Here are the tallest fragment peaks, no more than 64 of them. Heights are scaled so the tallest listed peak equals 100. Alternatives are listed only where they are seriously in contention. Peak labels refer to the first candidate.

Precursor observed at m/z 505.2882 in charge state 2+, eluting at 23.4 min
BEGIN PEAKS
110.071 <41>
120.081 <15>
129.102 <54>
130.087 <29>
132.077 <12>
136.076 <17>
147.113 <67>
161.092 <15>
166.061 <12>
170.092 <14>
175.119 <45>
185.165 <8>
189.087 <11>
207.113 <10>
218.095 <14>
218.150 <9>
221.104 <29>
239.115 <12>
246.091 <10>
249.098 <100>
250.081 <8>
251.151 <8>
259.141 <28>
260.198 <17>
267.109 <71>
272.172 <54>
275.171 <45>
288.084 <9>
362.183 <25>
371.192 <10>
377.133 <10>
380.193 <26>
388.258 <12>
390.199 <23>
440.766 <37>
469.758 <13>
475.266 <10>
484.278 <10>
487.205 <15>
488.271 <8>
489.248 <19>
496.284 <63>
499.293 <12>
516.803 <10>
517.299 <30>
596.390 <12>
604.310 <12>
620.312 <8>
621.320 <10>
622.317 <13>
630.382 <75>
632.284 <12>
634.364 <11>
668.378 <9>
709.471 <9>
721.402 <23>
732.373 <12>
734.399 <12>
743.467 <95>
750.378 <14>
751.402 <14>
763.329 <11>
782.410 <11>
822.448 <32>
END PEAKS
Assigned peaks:
mz,ion
147.113,y1 +K
260.198,y2 +L
388.258,y3 +Q
517.299,y4 +E
630.382,y5 +L
743.467,y6 +I
440.766,y7²⁺ +H
267.109,b2 +EH
380.193,b3 +I
622.317,b5 +LE
750.378,b6 +Q
129.102,y1-H2O
130.087,y1-NH3
249.098,b2-H2O
362.183,b3-H2O
475.266,b4-H2O
604.310,b5-H2O
732.373,b6-H2O
239.115,a2
496.284,prec-H2O²⁺
251.151,internal HI
371.192,internal LEQ
484.278,internal ILEQ
110.071,Imm-H
Match: EHILEQLK (0.99)
Chemical formula: C45H76N12O14; Calculated monoisotopic mass: 1008.5604 Da; Mass error: +1.4 ppm; Explained intensity: 56%; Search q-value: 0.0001; Stretches of unproven order: none

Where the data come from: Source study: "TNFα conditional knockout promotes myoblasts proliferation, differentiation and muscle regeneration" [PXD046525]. Taxon: Mus musculus. Sample conditions: material: primary myoblasts; genotype: floxed control (Tnf flox); time: 2 days differentiation; extract: cytoplasmic protein fraction. The protein sample was treated with trypsin for digestion. The instrument in this experiment was Orbitrap Exploris 480; ions were fragmented by HCD.